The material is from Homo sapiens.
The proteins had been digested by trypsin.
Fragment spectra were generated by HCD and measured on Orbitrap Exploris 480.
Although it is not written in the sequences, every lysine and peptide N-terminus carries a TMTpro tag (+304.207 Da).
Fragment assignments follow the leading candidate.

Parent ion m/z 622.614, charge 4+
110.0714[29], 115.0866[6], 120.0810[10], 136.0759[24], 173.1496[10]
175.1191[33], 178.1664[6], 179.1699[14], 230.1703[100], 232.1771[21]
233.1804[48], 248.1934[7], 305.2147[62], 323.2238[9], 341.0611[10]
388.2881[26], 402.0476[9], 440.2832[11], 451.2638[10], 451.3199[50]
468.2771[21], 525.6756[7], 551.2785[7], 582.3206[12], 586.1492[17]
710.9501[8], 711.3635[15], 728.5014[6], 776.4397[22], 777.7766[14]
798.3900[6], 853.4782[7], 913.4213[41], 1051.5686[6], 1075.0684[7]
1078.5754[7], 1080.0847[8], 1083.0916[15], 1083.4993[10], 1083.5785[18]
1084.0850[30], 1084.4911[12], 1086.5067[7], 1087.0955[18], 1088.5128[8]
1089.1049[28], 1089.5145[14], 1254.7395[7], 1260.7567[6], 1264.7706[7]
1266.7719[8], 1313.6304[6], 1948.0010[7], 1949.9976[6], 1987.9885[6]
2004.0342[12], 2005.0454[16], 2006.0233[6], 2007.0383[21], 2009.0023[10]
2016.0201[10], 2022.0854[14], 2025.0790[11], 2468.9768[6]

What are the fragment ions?
305.2147 (intact tag); 451.3199 (y1); 913.4213 (b5); 136.0759 (Y immonium); 468.2771 (b1); 711.3635 (b3); 582.3206 (b2); 440.2832 (a1); 525.6756 (y5+++); 798.3900 (b4)

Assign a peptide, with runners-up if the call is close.
1. YNESDKQMKK | 99%

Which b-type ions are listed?
b1, b2, b3, b4 and b5.